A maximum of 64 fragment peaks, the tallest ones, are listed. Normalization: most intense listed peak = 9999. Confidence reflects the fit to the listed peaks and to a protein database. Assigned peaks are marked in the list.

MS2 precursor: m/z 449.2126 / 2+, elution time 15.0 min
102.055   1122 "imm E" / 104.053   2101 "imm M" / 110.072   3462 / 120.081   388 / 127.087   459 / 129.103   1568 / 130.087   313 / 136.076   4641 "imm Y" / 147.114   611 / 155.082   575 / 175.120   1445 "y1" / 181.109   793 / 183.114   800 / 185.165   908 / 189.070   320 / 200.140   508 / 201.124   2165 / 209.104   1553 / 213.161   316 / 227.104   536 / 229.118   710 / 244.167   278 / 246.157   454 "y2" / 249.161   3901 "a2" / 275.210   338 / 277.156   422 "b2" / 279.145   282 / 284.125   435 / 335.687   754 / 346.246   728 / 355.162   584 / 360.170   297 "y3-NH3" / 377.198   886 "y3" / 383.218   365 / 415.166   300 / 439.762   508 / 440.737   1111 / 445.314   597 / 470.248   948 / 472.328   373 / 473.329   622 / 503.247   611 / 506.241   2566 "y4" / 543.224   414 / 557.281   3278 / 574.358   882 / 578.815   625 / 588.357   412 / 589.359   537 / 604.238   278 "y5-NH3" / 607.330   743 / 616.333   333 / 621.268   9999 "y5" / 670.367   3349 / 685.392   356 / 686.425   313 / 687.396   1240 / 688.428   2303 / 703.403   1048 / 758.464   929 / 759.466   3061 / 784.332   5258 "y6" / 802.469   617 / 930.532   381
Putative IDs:
  LYDEMAR | 99%
Modified residues: none; Source protein: Leucine-binding protein domain-containing protein (DVU_0810, Q72DW9); Protein positions: 228-234; Organism: Nitratidesulfovibrio vulgaris; Precursor neutral mass: 896.411 Da; Order not shown by the fragments: none
Another precursor seems to contribute: MGPEQVEEVAKK, 3+, precursor 448.90. Ions: y1 147.114, b2 189.070, y2 275.210, y3 346.246, b4 415.166, y4 445.314, b5 543.224, y5 574.358, y6 703.403, y7 802.469, y8 930.532

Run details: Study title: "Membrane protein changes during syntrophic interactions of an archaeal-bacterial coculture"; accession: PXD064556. The study covers Nitratidesulfovibrio vulgaris str. Hildenborough and Methanococcus maripaludis S2. Conditions of this sample: material: whole cells; medium: CCMA medium, anaerobic, 37 °C; time: stationary phase. The peptides come from proteins digested with trypsin. Spectra were acquired by HCD fragmentation; the instrument was Orbitrap Exploris 480.